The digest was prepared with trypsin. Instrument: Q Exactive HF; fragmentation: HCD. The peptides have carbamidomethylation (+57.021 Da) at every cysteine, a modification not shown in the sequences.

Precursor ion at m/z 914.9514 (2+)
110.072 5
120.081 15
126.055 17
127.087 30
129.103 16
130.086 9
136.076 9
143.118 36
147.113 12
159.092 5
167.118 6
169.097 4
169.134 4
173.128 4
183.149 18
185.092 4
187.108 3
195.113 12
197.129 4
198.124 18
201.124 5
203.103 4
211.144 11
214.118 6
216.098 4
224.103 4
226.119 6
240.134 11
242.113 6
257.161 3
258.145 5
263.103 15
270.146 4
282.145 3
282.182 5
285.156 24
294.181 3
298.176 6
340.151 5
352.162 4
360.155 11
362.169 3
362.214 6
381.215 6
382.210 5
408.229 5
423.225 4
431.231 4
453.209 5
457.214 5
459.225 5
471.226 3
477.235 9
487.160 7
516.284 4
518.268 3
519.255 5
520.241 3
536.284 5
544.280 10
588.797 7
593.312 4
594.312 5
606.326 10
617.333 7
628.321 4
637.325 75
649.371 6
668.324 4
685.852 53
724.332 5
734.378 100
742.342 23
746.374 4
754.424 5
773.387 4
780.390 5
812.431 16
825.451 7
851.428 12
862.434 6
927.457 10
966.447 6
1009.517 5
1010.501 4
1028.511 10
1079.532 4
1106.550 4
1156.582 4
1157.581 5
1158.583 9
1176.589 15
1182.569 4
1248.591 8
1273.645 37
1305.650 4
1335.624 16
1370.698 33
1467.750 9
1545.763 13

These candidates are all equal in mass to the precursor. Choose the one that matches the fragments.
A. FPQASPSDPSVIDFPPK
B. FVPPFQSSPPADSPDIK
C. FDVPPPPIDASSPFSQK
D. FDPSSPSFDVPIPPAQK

Candidate C: FDVPPPPIDASSPFSQK.

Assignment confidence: highly likely, 90%
Explained peaks:
y1 147.113
y5 606.326
y7 780.390
y8 851.428
y9 966.447
y10 1079.532
y11 1176.589
y11²⁺ 588.797
y12 1273.645
y12²⁺ 637.325
y13 1370.698
y13²⁺ 685.852
y14 1467.750
y14²⁺ 734.378
b2 263.103
b3 362.169
b4 459.225
y1-H2O 129.103
y1-NH3 130.086
y2-H2O 257.161
y2-NH3 258.145
y11-H2O 1158.583
y12-H2O²⁺ 628.321
a4 431.231
int(PP-CO) 167.118
int(VP-CO) 169.134
int(PI-CO) 183.149
int(SP) 185.092
int(PP) 195.113
int(VP) 197.129
int(PI) 211.144
int(SQ) 216.098
int(VPP) 294.181
int(PPID) 423.225
int(PPPPID) 617.333
imm F 120.081